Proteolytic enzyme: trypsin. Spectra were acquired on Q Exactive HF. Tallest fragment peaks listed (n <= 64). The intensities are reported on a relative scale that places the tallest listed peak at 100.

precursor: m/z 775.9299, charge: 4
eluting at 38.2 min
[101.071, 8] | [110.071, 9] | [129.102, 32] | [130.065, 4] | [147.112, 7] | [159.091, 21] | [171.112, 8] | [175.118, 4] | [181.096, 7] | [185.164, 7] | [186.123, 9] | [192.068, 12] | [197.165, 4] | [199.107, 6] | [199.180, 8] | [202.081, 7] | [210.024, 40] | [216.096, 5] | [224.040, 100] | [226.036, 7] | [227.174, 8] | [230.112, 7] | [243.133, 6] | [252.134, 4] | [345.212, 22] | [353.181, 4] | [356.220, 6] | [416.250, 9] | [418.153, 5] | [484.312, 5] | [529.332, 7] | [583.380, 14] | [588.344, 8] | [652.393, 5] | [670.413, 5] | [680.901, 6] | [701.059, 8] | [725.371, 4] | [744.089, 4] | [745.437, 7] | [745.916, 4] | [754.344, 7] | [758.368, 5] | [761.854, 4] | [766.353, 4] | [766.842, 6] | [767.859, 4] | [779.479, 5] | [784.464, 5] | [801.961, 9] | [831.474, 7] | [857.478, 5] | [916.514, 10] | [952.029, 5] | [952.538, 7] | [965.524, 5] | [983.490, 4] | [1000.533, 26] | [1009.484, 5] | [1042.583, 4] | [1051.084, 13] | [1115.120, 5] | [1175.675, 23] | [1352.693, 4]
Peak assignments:
147.112  y1
345.212  y3
416.250  y4
529.332  y5
779.479  y7
1175.675  y11
588.344  y11^2
652.393  y12^2
680.901  y13^2
801.961  y15^2
916.514  y17^2
952.029  y18^2
1051.084  y20^2
701.059  y20^3
484.312  b4
583.380  b5
670.413  b6
784.464  b7
1000.533  b9
129.102  y1-H2O
857.478  y16-NH3^2
1042.583  y20-NH3^2
983.490  b9-NH3
1352.693  b13-H2O
356.220  int(ILE)
418.153  int(SNTD)
101.071  imm Q
110.071  imm H
952.538  y18^2 M+1
Putative IDs:
1. KILEVSNTDPTATQLEGKPLADHLLAPTK, probability 99%
PTMs: none; Monoisotopic mass: 3099.6816 Da; Explained intensity: 44%; Bond coverage: 16 of 28; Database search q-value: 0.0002; Residues the ladder does not order: K1-E4, T8-D9, P10-T11, T13-Q14, L15-E16, P19-D22, H23-L24, P27-T28